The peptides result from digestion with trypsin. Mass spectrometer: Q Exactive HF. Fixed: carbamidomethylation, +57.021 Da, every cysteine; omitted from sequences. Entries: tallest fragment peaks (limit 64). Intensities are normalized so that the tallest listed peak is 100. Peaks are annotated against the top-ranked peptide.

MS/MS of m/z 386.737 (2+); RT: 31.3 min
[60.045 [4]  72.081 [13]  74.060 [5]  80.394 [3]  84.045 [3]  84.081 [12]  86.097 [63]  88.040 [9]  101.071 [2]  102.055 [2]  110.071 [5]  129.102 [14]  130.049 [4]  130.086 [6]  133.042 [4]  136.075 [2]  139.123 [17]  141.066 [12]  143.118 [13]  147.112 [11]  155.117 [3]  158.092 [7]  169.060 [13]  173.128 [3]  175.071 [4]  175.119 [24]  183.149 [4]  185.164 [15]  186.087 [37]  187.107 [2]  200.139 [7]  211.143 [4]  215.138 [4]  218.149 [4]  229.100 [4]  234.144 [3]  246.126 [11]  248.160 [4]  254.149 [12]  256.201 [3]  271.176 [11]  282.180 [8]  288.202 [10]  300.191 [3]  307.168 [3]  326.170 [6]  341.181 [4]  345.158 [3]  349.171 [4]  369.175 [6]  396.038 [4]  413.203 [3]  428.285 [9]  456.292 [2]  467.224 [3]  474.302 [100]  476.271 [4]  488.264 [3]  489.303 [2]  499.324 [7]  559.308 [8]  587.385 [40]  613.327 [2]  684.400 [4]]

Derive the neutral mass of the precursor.
The value is 771.459 Da, the product of (m/z − 1.00728) and 2.

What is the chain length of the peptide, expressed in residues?
Number of residues: 7.

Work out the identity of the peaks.
m/z 60.045: imm. S
m/z 72.081: imm. V
m/z 86.097: imm. L/I
m/z 158.092: a(2)
m/z 169.060: b(2)-17
m/z 175.119: y(1)
m/z 186.087: b(2)
m/z 187.107: internal-SV
m/z 271.176: a(3)
m/z 282.180: internal-ISV-18
m/z 288.202: y(2)
m/z 300.191: internal-ISV
m/z 369.175: b(4)-17
m/z 456.292: y(4)-18
m/z 474.302: y(4)
m/z 587.385: y(5)
m/z 684.400: y(6)-17

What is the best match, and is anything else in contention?
ANISVIR
Confidence: 85%
Not ruled out: none

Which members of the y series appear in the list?
y1, y2, y4 and y5.

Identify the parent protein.
T-complex protein 1 subunit gamma (A0A3Q0KEY1), residues 311 to 317.